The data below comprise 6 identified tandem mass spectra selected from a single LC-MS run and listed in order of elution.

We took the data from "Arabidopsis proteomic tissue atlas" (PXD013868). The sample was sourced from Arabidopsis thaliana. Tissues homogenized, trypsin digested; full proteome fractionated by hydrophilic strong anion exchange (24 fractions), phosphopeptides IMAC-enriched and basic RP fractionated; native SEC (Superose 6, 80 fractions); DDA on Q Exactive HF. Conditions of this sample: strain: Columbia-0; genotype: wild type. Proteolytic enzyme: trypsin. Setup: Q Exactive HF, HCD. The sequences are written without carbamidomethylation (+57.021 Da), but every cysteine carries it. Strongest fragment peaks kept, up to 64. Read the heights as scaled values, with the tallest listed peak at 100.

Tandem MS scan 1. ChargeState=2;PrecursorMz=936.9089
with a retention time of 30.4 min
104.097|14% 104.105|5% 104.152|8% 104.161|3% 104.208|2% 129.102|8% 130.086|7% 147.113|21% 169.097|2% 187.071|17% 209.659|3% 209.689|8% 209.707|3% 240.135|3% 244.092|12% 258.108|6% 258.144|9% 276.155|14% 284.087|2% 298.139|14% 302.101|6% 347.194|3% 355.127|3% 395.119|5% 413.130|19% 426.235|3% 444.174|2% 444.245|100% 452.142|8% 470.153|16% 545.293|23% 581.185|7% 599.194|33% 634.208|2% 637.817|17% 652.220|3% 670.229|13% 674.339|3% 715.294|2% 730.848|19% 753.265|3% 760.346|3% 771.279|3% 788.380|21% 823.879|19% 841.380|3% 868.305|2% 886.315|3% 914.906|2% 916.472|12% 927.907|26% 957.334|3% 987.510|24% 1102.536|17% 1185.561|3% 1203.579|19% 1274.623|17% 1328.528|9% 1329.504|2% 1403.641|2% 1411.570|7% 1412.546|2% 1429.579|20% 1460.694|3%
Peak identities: 129.102 y1-H2O, 130.086 y1-NH3, 147.113 y1, 169.097 internal-PA, 187.071 internal-GE, 244.092 internal-NE, 258.108 internal-GEA, 258.144 y2-H2O, 276.155 y2, 284.087 b3, 298.139 internal-PAE, 302.101 internal-DGE, 347.194 y3, 395.119 b4-H2O, 413.130 b4, 426.235 y4-H2O, 444.245 y4, 452.142 b5-H2O, 470.153 b5, 545.293 y5, 581.185 b6-H2O, 599.194 b6, 637.817 y12++, 652.220 b7-H2O, 670.229 b7, 674.339 y6, 715.294 b14++, 730.848 y14++, 753.265 b8-H2O, 771.279 b8, 788.380 y7, 823.879 y16++, 868.305 b9-H2O, 886.315 b9, 916.472 y8, 927.907 precursor-H2O++, 957.334 b10, 987.510 y9, 1102.536 y10, 1185.561 y11-H2O, 1203.579 y11, 1274.623 y12, 1328.528 b13, 1411.570 b14-H2O, 1412.546 b14-NH3, 1429.579 b14, 1460.694 y14
Interpretation: (-17.03)-QDGEGEATDAKNETPAEK
Assignment confidence: confident
Lower-ranked matches: none close
PTMs: cyclisation to pyroglutamate on the N-terminus
Elemental formula: C75H117N21O35
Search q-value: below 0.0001

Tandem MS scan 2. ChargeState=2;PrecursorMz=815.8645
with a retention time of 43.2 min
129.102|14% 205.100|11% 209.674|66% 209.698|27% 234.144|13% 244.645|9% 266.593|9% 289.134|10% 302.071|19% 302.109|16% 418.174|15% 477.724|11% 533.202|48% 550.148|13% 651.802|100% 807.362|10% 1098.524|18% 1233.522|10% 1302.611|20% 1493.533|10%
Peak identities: 129.102 y1-H2O, 234.144 y2, 289.134 b2, 418.174 b3, 533.202 b4, 807.362 precursor-NH3++, 1098.524 y9
Interpretation: CKEDPSHWDEISK
Assignment confidence: probable
Lower-ranked matches: none close
PTMs: only the fixed ones
Elemental formula: C69H103N19O25S
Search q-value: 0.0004

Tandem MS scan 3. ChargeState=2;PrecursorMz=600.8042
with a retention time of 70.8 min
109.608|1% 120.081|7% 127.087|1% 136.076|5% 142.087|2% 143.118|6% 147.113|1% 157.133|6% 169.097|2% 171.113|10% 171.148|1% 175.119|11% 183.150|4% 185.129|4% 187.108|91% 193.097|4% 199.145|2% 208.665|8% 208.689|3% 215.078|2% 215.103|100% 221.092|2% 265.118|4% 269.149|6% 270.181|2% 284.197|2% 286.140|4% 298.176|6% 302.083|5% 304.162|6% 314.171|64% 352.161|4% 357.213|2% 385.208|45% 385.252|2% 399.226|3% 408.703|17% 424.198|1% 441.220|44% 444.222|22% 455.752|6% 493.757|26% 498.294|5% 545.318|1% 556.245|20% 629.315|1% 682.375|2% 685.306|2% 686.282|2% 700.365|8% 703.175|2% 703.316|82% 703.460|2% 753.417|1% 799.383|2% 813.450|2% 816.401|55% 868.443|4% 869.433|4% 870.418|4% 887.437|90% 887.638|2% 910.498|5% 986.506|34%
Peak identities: 120.081 imm F, 143.118 internal-VA-CO, 157.133 internal-AI-CO, 171.113 internal-VA, 171.148 internal-VV-CO, 175.119 y1, 185.129 internal-AI, 187.108 a2, 199.145 internal-VV, 215.103 b2, 270.181 internal-VVA, 284.197 internal-VAI, 304.162 y2, 314.171 b3, 352.161 y5++, 357.213 a4, 385.208 b4, 408.703 y6++, 424.198 y3-NH3, 441.220 y3, 444.222 y7++, 493.757 y8++, 498.294 b5, 556.245 y4, 685.306 y5-H2O, 703.316 y5, 816.401 y6, 869.433 y7-H2O, 870.418 y7-NH3, 887.437 y7, 986.506 y8
Interpretation: DVVAIFDHER
Assignment confidence: confident
Lower-ranked matches: none close
PTMs: none
Elemental formula: C53H81N15O17
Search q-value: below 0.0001
Source protein: glucose-6-phosphate 1-epimerase (At4g23730, A0A1P8B8W1)
Organism: Arabidopsis thaliana

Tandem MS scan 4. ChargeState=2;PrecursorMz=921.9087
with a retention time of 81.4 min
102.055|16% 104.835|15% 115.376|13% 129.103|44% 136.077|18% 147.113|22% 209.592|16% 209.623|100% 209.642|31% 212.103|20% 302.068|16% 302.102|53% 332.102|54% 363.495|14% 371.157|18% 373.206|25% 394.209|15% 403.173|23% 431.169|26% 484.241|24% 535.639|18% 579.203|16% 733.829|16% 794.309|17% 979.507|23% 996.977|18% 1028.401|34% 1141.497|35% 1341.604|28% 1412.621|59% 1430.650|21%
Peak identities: 102.055 imm E, 332.102 b3, 403.173 a4, 431.169 b4, 794.309 y6, 1028.401 y8, 1141.497 y9, 1341.604 y11, 1412.621 y12
Interpretation: CGNVASILSFNDNM(+15.99)ER
Assignment confidence: probable
Lower-ranked matches: none close
PTMs: oxidation on M14
Elemental formula: C74H119N23O28S2
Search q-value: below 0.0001

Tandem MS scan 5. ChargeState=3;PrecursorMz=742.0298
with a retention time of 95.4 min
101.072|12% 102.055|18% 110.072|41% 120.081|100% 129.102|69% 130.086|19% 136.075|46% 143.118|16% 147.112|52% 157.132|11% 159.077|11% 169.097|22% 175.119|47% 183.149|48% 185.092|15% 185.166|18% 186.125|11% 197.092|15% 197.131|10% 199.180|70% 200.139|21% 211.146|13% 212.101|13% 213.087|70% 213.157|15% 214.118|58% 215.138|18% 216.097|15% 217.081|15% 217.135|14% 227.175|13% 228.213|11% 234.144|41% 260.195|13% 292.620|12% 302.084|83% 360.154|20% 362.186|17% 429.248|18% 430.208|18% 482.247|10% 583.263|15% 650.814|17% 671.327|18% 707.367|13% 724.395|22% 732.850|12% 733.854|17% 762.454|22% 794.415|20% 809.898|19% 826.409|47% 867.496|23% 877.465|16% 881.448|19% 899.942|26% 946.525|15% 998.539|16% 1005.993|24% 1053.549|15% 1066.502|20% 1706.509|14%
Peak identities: 101.072 imm Q, 110.072 imm H, 120.081 imm F, 129.102 y1-H2O, 130.086 y1-NH3, 136.075 imm Y, 147.112 y1, 186.125 a2, 197.092 b2-NH3, 214.118 b2, 234.144 y2, 360.154 internal-PDF, 794.415 y14-CH4SO++, 826.409 y14++, 899.942 y15++
Interpretation: VNPDFPYM(+15.99)LHLGIQSFDSK
Assignment confidence: probable
Lower-ranked matches: none close
PTMs: oxidation on M8
Elemental formula: C102H150N24O30S
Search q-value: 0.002

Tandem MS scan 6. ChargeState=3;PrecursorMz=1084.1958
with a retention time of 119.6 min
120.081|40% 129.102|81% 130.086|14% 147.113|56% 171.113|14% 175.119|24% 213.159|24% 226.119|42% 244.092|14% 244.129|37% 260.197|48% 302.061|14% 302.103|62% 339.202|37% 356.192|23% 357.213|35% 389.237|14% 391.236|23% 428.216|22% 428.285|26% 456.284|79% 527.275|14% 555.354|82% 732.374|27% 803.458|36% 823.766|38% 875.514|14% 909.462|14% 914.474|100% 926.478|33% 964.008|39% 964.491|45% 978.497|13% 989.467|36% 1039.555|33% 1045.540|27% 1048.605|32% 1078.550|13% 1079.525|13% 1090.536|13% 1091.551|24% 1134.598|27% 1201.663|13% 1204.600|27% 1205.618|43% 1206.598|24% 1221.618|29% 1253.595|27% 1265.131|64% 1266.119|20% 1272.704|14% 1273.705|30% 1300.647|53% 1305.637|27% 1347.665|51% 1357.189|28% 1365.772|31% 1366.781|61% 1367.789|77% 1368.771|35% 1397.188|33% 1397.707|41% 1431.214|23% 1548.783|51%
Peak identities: 120.081 imm F, 129.102 y1-H2O, 130.086 y1-NH3, 147.113 y1, 356.192 internal-QNL, 914.474 y15++, 964.008 y16++, 1221.618 y20++, 1265.131 y21++, 1300.647 y22++, 1357.189 y23++
Interpretation: DGMSFLASCQNLVPRPWVIDDLENFQAK
Assignment confidence: probable
Lower-ranked matches: none close
PTMs: only the fixed ones
Elemental formula: C144H220N38O44S2
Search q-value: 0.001